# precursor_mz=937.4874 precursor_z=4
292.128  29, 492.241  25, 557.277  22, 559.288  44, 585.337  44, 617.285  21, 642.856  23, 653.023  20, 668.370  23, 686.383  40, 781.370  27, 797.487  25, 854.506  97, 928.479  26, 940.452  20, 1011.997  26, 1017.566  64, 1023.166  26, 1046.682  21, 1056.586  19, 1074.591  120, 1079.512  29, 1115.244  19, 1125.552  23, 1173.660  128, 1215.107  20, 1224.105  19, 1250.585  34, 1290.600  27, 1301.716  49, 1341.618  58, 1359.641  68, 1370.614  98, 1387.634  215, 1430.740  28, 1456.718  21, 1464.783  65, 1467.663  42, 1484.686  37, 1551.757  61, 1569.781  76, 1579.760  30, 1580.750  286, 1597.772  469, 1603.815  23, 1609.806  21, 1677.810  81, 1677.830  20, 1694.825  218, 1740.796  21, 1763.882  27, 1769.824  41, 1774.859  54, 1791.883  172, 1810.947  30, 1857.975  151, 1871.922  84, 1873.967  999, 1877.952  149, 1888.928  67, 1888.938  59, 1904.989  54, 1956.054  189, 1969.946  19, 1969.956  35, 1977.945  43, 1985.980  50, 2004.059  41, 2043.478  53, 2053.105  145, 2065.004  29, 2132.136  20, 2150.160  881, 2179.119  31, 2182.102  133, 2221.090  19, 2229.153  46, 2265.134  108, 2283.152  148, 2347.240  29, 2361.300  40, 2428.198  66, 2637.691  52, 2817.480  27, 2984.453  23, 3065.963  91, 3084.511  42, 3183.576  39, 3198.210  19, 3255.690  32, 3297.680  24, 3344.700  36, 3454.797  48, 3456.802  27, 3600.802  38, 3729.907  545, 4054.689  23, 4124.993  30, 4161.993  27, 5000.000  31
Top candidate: QYLSSHSSVFNHPLPPPPPVTYQVGYGHLSTLVK [confident]
Calculated mass: 3745.9257 Da
Precursor mass error: -1.4 ppm
Share of listed intensity explained: 67%
Cleavages seen: 19 of 33
Protein: Cyclin-T2 (Ccnt2, Q7TQK0)
Residues: 646-679
Taxon: Mus musculus
Stretches of unproven order: Q1-Y2, L3-S4, S5-N11, P19-V20, H28-V33
Fragment matches: 1873.967 (precursor++) | 2150.160 (y_20) | 1597.772 (b_14) | 1580.750 (b_14-NH3) | 1694.825 (b_15) | 1387.634 (b_12) | 1956.054 (y_18) | 1791.883 (b_16) | 2283.152 (b_21) | 2053.105 (y_19) | 2182.102 (b_20) | 1173.660 (y_11) | 1074.591 (y_10) | 2265.134 (b_21-H2O) | 1370.614 (b_12-NH3) | 854.506 (y_8) | 1677.810 (b_15-NH3) | 1569.781 (a_14) | 1359.641 (a_12) | 2428.198 (b_22-H2O) | 1464.783 (y_13) | 1017.566 (y_9) | 1888.938 (b_17) | 1774.859 (b_16-NH3) | 1985.980 (b_18) | 1301.716 (y_12) | 585.337 (internal PPPPPV) | 1467.663 (b_13-NH3) | 3183.576 (b_29-NH3) | 3600.802 (b_33) | 1484.686 (b_13) | 1250.585 (b_11) | 3255.690 (y_30) | 1579.760 (b_14-H2O) | 292.128 (b_2) | 1763.882 (a_16) | 492.241 (b_4) | 797.487 (y_7) | 1215.107 (b_22-NH3++) | 2132.136 (y_20-H2O) | 1056.586 (y_10-H2O)

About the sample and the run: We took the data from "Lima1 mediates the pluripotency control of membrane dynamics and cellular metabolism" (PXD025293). The biological source of the sample is Mus musculus. The sample: treatment: proximity-dependent biotinylation of Lima1 interactors; extract: anti-biotin antibody enrichment of biotinylated peptides. Digest: trypsin. Data acquired on timsTOF Pro. Fragment m/z values are singly charged equivalents where a charge could be assigned, and as recorded otherwise.